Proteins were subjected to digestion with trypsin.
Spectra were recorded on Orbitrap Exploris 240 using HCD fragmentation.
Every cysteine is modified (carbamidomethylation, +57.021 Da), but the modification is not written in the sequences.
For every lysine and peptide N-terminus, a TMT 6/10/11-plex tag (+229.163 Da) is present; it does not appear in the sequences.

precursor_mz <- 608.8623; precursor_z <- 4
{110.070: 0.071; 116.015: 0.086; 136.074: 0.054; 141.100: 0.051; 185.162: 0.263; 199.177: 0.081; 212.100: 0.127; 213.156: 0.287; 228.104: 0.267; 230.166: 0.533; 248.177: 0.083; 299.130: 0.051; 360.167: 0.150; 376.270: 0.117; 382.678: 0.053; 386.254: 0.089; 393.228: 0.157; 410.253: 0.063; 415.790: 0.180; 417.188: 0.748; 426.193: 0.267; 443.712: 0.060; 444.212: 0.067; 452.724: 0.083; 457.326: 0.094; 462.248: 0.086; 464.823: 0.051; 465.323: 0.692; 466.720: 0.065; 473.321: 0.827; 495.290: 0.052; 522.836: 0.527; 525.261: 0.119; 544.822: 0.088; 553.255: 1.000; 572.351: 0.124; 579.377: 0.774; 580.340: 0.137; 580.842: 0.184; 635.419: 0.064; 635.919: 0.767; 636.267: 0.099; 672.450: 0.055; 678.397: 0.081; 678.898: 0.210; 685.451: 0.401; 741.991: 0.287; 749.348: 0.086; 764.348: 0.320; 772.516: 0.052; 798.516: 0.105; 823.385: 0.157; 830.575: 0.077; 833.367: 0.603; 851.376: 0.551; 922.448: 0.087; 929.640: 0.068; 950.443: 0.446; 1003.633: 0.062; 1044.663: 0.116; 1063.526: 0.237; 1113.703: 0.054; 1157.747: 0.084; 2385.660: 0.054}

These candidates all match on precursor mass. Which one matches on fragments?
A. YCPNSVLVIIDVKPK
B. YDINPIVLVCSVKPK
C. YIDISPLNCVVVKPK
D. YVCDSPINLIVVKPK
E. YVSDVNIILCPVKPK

Candidate A: YCPNSVLVIIDVKPK.

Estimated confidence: 99%
Peak identities: 376.270 y1, 473.321 y2, 830.575 y3, 415.790 y3^2, 929.640 y4, 465.323 y4^2, 1044.663 y5, 522.836 y5^2, 1157.747 y6, 579.377 y6^2, 635.919 y7^2, 685.451 y8^2, 741.991 y9^2, 393.228 b1, 553.255 b2, 764.348 b4, 851.376 b5, 950.443 b6, 1063.526 b7, 833.367 b5-H2O, 525.261 a2, 823.385 a5, 922.448 a6, 185.162 internal-VL-CO, 212.100 internal-PN, 213.156 internal-VL, 299.130 internal-PNS, 457.326 internal-VK, 572.351 internal-DVK, 136.074 immonium Y, 230.166 whole tag